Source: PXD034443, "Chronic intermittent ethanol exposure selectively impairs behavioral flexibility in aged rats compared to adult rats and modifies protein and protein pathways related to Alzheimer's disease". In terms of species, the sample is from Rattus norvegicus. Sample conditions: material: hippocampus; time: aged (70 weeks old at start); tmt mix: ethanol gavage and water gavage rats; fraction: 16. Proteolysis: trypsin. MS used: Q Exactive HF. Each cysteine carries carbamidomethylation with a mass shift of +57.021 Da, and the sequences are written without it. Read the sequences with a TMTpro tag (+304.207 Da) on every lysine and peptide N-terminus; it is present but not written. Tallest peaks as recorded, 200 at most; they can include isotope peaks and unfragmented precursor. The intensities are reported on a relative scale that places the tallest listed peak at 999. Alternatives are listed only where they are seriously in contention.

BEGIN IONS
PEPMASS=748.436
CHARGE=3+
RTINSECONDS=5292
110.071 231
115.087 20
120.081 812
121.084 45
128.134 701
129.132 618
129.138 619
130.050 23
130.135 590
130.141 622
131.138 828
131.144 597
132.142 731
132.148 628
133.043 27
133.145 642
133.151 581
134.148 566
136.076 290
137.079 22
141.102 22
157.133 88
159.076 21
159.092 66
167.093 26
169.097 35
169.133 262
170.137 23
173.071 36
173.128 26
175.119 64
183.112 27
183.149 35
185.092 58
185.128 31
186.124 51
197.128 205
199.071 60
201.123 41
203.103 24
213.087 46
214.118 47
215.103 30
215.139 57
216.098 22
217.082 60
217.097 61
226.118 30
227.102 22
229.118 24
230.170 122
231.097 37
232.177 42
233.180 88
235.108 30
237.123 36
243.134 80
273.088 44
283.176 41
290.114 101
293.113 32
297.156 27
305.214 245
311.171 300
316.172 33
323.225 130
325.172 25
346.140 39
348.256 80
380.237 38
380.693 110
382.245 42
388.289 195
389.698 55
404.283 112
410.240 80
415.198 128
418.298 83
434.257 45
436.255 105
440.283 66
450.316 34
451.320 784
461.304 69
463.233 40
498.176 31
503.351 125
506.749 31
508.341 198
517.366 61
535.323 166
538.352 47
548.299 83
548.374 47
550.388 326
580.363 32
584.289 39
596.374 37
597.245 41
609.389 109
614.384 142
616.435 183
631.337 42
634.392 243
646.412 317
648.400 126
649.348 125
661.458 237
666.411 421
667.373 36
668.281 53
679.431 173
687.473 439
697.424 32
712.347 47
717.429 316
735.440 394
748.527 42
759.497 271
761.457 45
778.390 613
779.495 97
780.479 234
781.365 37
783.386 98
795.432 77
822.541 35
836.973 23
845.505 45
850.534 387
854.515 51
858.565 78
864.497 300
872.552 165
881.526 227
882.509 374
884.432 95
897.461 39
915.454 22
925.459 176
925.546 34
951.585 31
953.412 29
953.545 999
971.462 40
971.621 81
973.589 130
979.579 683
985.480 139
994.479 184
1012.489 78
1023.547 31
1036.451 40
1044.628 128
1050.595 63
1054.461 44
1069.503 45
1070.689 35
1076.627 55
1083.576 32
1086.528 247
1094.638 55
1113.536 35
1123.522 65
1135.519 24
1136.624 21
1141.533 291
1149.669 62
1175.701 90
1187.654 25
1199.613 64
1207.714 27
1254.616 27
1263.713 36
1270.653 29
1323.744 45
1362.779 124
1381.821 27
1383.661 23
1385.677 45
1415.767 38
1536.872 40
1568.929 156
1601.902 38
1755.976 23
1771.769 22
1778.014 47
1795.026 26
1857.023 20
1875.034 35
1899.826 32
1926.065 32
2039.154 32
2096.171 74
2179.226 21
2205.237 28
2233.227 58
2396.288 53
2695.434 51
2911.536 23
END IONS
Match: MVVTFAPVNVTTEVK
Estimated probability: 0.99
Formula: C90[13C]14H173N19[15N]4O28S
Cleavages seen: 14 of 14
Precursor neutral mass: 2242.286 Da
Stretches of unproven order: none
Fragment assignments: 451.320 = y1, 550.388 = y2, 679.431 = y3, 780.479 = y4, 881.526 = y5, 1094.638 = y7, 436.255 = b1, 535.323 = b2, 634.392 = b3, 735.440 = b4, 882.509 = b5, 953.545 = b6, 1050.595 = b7, 1149.669 = b8, 1263.713 = b9, 1362.779 = b10, 1076.627 = y7-H2O, 1175.701 = y8-H2O, 717.429 = b4-H2O, 864.497 = b5-H2O, 854.515 = a5, 925.546 = a6, 311.171 = internal PVN, 410.240 = internal PVNV, 120.081 = F immonium, 305.214 = intact tag, 128.134 = reporter, 129.132 = reporter, 129.138 = reporter, 130.135 = reporter, 130.141 = reporter, 131.138 = reporter, 131.144 = reporter, 132.142 = reporter, 132.148 = reporter, 133.145 = reporter, 133.151 = reporter, 134.148 = reporter, 121.084 = F immonium isotope